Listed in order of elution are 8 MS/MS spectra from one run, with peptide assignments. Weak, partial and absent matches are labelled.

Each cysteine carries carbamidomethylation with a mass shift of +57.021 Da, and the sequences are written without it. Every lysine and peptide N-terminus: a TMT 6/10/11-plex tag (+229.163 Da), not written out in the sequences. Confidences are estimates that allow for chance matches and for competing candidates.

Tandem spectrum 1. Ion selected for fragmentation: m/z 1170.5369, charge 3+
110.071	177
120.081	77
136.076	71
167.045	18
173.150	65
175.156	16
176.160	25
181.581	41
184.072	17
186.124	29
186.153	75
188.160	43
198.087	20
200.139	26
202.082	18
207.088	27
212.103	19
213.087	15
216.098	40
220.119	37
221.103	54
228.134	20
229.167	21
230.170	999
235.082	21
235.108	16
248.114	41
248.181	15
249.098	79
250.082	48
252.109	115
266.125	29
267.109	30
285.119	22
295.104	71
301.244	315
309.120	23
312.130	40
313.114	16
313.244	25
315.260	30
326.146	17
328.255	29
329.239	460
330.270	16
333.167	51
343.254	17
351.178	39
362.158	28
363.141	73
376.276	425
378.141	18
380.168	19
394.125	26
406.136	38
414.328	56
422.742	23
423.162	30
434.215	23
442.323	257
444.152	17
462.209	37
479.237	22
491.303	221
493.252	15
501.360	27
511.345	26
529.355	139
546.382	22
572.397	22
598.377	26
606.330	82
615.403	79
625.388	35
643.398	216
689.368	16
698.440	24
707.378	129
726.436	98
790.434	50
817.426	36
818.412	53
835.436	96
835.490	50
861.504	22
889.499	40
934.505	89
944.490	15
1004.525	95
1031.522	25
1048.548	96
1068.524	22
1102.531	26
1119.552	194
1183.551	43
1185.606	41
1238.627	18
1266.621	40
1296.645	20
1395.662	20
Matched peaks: y1 376.276 | y2 491.303 | y3 606.330 | y4 707.378 | y5 835.436 | y6 934.505 | y7 1048.548 | y8 1185.606 | b1 329.239 | b2 442.323 | b3 529.355 | b4 643.398 | b5 790.434 | b7 1068.524 | b8 1183.551 | y4-H2O 689.368 | y5-H2O 817.426 | y5-NH3 818.412 | y7-NH3 1031.522 | y9-NH3 1296.645 | b3-H2O 511.345 | b4-H2O 625.388 | b5-CH4SO 726.436 | b6-CH4SO 889.499 | b7-CH4SO 1004.525 | b8-CH4SO 1119.552 | b9-CH4SO 1266.621 | b10-CH4SO 1395.662 | a1 301.244 | a2 414.328 | a3 501.360 | a4 615.403 | int(SN-H2O) 184.072 | int(TN-H2O) 198.087 | int(NI-CO) 200.139 | int(SN) 202.082 | int(TN) 216.098 | int(NI) 228.134 | int(HN) 252.109 | int(QH) 266.125 | int(HNV) 351.178 | int(QHN) 380.168 | int(YDD) 394.125 | int(QHNV) 479.237 | int(NIQH) 493.252 | imm(H) 110.071 | imm(F) 120.081 | imm(Y) 136.076 | intact tag 230.170
Possible identities:
1. VISNM[+15.9949]YDDFES[+79.9663]NQTNIQHNVQTDDK, low
2. VISNM[+15.9949]YDDFESNQT[+79.9663]NIQHNVQTDDK, low

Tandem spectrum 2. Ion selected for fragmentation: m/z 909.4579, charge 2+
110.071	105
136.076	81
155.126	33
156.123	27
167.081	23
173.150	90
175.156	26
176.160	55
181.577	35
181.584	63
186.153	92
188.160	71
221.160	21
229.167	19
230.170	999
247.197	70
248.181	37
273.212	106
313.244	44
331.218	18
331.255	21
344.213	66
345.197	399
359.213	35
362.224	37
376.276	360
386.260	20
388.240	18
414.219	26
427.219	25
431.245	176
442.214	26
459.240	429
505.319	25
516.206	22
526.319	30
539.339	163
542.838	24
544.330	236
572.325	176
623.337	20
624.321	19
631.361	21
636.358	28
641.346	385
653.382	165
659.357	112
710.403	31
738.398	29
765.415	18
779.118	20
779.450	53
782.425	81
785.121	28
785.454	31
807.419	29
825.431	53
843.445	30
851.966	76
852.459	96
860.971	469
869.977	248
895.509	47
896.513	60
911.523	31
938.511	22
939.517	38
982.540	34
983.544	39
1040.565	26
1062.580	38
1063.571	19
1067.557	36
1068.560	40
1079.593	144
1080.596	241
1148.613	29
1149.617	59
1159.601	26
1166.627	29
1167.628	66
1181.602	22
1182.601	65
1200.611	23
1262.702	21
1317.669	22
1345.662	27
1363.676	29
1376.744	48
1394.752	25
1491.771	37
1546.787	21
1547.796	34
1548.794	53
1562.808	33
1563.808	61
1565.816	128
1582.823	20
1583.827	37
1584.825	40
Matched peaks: y1 376.276 | y2 539.339 | y3 653.382 | y4 782.425 | y5 895.509 | y6 982.540 | y7 1079.593 | b1 345.197 | b2 459.240 | b3 572.325 | y3-NH3 636.358 | y8-H3PO4 1148.613 | b2-NH3 442.214 | b4-H3PO4 641.346 | b5-H3PO4 738.398 | b6-H3PO4 825.431 | b7-H3PO4 938.511 | b8-H3PO4 1067.557 | b9-H3PO4 1181.602 | a2 431.245 | a3 544.330 | int(PSLE) 427.219 | imm(Y) 136.076 | intact tag 230.170 | y6 iso1 983.544 | b8-H3PO4 iso1 1068.560
Possible identities:
1. DNIS[+79.9663]PSLENYK, very high

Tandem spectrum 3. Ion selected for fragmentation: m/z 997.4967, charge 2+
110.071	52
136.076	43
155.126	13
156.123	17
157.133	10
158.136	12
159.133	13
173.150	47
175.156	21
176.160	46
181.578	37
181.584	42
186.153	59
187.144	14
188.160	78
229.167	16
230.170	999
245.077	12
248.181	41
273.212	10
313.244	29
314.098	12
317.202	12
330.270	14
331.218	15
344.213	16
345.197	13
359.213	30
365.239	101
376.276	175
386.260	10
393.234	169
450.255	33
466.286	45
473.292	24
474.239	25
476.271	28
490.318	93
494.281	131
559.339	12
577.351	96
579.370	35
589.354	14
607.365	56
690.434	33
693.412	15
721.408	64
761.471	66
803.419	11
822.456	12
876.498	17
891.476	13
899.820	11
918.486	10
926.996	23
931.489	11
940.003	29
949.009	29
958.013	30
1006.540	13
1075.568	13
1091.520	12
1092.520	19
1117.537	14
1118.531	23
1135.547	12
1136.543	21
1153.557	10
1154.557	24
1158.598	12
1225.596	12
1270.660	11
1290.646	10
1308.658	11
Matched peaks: y1 376.276 | y2 490.318 | y3 577.351 | y4 690.434 | y5 761.471 | y6 876.498 | b1 393.234 | b2 494.281 | b3 607.365 | b4 721.408 | b5 822.456 | y2-NH3 473.292 | y3-H2O 559.339 | b2-H2O 476.271 | b3-H2O 589.354 | b6-H3PO4 891.476 | b8-H3PO4 1135.547 | a1 365.239 | a2 466.286 | a3 579.370 | a4 693.412 | imm(Y) 136.076 | intact tag 230.170
Possible identities:
1. YTLNTS[+79.9663]EDALSNK, high

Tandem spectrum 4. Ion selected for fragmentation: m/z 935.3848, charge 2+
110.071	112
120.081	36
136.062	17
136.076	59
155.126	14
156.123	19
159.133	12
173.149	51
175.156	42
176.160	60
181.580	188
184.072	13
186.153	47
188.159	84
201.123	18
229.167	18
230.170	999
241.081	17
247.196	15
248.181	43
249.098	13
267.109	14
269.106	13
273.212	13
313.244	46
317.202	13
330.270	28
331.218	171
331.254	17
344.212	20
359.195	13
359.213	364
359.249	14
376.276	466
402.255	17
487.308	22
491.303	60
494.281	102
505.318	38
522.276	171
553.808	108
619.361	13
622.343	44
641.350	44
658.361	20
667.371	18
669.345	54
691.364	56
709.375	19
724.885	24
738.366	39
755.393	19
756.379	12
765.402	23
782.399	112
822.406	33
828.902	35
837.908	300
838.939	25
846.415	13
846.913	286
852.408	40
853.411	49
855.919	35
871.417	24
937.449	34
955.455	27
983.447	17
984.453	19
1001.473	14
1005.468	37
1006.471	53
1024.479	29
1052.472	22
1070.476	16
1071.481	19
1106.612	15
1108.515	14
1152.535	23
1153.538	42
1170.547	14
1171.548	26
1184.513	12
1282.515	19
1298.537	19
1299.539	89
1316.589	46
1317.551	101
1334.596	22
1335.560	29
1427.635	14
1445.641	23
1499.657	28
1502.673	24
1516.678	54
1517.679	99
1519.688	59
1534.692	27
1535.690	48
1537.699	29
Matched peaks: y1 376.276 | y2 491.303 | y3 622.343 | b1 359.213 | b2 522.276 | b3 669.345 | y1-NH3 359.249 | y4-H3PO4 691.364 | y5-H3PO4 822.406 | b4-H3PO4 738.366 | b5-H3PO4 852.408 | b6-H3PO4 983.447 | a1 331.218 | a2 494.281 | a3 641.350 | imm(F) 120.081 | imm(Y) 136.076 | intact tag 230.170 | b6-H3PO4 iso1 984.453
Possible identities:
1. EYFS[+79.9663]NMS[+79.9663]MDK, very high

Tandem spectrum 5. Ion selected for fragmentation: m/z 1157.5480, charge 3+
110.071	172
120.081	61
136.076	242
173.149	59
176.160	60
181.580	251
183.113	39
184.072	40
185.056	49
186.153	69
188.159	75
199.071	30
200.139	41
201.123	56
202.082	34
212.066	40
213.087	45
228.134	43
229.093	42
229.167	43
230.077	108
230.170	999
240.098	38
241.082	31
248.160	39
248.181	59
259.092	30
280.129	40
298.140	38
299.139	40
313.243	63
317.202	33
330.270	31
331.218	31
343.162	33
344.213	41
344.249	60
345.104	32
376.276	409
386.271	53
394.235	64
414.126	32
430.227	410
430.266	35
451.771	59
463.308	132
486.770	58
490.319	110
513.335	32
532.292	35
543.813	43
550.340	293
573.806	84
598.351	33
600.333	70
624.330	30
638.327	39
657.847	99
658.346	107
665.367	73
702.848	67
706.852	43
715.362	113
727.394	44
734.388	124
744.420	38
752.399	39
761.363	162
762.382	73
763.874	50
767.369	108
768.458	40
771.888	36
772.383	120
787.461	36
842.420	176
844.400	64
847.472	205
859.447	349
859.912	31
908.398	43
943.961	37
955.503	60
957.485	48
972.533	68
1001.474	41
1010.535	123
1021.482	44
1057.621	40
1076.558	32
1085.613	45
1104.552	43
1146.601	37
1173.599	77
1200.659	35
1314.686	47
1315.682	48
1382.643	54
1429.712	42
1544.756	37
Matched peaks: y1 376.276 | y2 463.308 | y3 550.340 | y4 665.367 | y13++ 908.398 | b1 386.271 | b4 744.420 | b5 859.447 | b5++ 430.227 | b6 972.533 | b6++ 486.770 | b7 1085.613 | b8++ 600.333 | b9 1314.686 | b9++ 657.847 | b11++ 771.888 | y5-H3PO4 734.388 | y6-H3PO4 847.472 | y7-H3PO4 1010.535 | y8-H3PO4 1173.599 | b3-NH3 598.351 | b4-NH3 727.394 | b5-NH3 842.420 | b6-NH3 955.503 | a7 1057.621 | int(LND) 343.162 | int(NDD) 345.104 | imm(Y) 136.076 | intact tag 230.170 | b9++ iso1 658.346 | b9 iso1 1315.682
Possible identities:
1. RQTEDILNDNNINDDSLYYLS[+79.9663]DSSK, very high

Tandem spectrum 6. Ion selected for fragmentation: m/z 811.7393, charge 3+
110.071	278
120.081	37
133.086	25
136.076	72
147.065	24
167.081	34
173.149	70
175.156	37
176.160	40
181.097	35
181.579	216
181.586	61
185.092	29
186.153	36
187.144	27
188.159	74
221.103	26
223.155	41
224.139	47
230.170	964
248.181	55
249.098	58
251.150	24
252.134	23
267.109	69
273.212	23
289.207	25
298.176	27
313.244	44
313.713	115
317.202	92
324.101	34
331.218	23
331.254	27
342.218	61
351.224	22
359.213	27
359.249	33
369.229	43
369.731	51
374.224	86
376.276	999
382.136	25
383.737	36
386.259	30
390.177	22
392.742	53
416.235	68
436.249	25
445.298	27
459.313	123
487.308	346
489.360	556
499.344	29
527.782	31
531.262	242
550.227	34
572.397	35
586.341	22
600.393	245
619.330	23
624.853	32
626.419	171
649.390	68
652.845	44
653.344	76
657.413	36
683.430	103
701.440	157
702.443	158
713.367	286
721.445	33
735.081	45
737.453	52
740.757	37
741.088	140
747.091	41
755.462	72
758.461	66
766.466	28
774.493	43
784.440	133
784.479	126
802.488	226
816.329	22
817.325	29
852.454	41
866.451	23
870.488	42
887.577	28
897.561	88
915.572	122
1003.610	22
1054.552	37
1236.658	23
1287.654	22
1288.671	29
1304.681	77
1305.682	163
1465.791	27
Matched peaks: y1 376.276 | y2 489.360 | y3 626.419 | y3++ 313.713 | y4 755.462 | y5 870.488 | b1 317.202 | b2 374.224 | b3 487.308 | b4 600.393 | b5 701.440 | b6 802.488 | b7 915.572 | y1-NH3 359.249 | y4-H2O 737.453 | y4-H2O++ 369.229 | b5-H2O 683.430 | b6-H2O 784.479 | b7-H2O 897.561 | a1 289.207 | a3 459.313 | a4 572.397 | a6 774.493 | a7 887.577 | int(HI-CO) 223.155 | int(EH-H2O) 249.098 | int(HI) 251.150 | int(EH) 267.109 | int(TLS[+79.9663]) 382.136 | imm(H) 110.071 | intact tag 230.170
Possible identities:
1. SGILTTLS[+79.9663]S[+79.9663]LSNDEHIK, low
2. SGILTTLSS[+79.9663]LS[+79.9663]NDEHIK, very low
3. SGILTTLS[+79.9663]SLS[+79.9663]NDEHIK, very low

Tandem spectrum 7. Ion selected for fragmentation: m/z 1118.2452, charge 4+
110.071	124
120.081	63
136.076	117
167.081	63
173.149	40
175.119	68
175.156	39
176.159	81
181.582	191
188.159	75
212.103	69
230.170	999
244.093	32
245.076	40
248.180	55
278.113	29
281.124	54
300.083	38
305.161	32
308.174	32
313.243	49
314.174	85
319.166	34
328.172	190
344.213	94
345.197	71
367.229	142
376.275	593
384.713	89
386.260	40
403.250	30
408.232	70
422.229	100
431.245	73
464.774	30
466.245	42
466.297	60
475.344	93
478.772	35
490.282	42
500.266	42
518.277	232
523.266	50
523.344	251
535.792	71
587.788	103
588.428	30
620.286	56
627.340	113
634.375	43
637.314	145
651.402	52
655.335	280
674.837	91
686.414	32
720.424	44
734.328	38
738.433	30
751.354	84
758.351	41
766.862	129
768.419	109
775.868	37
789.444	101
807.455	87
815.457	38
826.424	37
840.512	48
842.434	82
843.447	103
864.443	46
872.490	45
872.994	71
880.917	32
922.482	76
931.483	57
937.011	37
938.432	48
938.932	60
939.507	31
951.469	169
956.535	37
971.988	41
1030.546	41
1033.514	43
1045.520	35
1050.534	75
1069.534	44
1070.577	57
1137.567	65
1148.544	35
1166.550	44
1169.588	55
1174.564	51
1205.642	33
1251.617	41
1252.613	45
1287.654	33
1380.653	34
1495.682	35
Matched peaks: y1 376.275 | y2 523.344 | y3 651.402 | y4 738.433 | b1 344.213 | b2 431.245 | b3 518.277 | b4 655.335 | b4++ 328.172 | b5 768.419 | b5++ 384.713 | b6 931.483 | b6++ 466.245 | b7 1045.520 | b7++ 523.266 | b8 1174.564 | b8++ 587.788 | b9 1287.654 | b11++ 872.490 | b12++ 937.011 | y3-NH3 634.375 | y4-H2O 720.424 | y5-H3PO4 807.455 | y6-H3PO4 922.482 | y8-H3PO4 1166.550 | b3-H2O 500.266 | b4-H2O++ 319.166 | a2 403.250 | a3 490.282 | a4 627.340 | int(PN) 212.103 | int(NE) 244.093 | int(DE) 245.076 | int(YN) 278.113 | imm(H) 110.071 | imm(F) 120.081 | imm(Y) 136.076 | intact tag 230.170 | b11++ iso1 872.994
Possible identities:
1. NSSHLYNEIVKEGEYDNDDS[+79.9663]PNFDEDS[+79.9663]SQFK, low
2. NSSHLYNEIVKEGEYDNDDS[+79.9663]PNFDEDSS[+79.9663]QFK, very low
3. NSSHLYNEIVKEGEY[+79.9663]DNDDSPNFDEDS[+79.9663]SQFK, very low
4. NSSHLYNEIVKEGEY[+79.9663]DNDDSPNFDEDSS[+79.9663]QFK, very low

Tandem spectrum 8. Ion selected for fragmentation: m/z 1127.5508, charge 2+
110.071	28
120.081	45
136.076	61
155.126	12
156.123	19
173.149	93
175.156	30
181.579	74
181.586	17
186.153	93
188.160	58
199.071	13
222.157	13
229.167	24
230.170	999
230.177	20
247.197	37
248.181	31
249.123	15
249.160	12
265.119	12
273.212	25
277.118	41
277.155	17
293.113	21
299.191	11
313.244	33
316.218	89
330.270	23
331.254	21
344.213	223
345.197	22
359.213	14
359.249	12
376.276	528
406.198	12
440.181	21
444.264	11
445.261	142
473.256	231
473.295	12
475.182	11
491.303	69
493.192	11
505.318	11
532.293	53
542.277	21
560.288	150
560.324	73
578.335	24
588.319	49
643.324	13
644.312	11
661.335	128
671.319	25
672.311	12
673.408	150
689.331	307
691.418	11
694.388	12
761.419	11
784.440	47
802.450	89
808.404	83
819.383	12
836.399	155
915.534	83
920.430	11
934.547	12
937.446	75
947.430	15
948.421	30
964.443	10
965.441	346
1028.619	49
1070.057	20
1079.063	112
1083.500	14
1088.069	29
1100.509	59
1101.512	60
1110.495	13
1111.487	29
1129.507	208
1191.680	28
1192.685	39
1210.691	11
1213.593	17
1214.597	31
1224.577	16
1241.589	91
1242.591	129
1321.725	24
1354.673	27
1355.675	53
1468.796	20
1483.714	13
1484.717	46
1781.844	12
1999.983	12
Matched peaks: y1 376.276 | y2 491.303 | y12 1781.844 | b1 344.213 | b2 473.256 | b3 560.288 | b4 689.331 | b5 836.399 | b6 965.441 | b8 1241.589 | b9 1354.673 | b10 1483.714 | y1-NH3 359.249 | y2-H2O 473.295 | y3-H3PO4 560.324 | y4-H3PO4 673.408 | y5-H3PO4 802.450 | y6-H3PO4 915.534 | y7-H3PO4 1028.619 | y8-H3PO4 1191.680 | b3-H2O 542.277 | b4-H2O 671.319 | b4-NH3 672.311 | b6-H2O 947.430 | b6-NH3 948.421 | b7-H2O 1110.495 | b7-NH3 1111.487 | a1 316.218 | a2 445.261 | a3 532.293 | a4 661.335 | a5 808.404 | a6 937.446 | a8 1213.593 | int(EF-CO) 249.123 | int(YL-CO) 249.160 | int(EY-CO) 265.119 | int(EF) 277.118 | int(YL) 277.155 | int(EY) 293.113 | int(EYL) 406.198 | int(FEY) 440.181 | int(ESEF) 493.192 | imm(F) 120.081 | imm(Y) 136.076 | intact tag 230.170 | y8-H3PO4 iso1 1192.685 | b8 iso1 1242.591
Possible identities:
1. NESEFEYLLELS[+79.9663]DK, very high

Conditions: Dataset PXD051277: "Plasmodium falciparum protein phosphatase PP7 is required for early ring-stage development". Taxon: Plasmodium falciparum 3D7. Experimental condition: strain: 3D7 DiCre PP7-HA:loxP; material: schizonts (saponin-lysed parasite pellet); medium: RPMI 1640 with Albumax II in human erythrocytes; extract: SMOAC phosphopeptide enrichment, basic reversed-phase fractionation; tmt channels: vehicle (DMSO) vs rapamycin-induced PP7 disruption, 5 each; fraction: fraction 4. The proteins were cleaved with trypsin. Measured on Orbitrap Eclipse (HCD).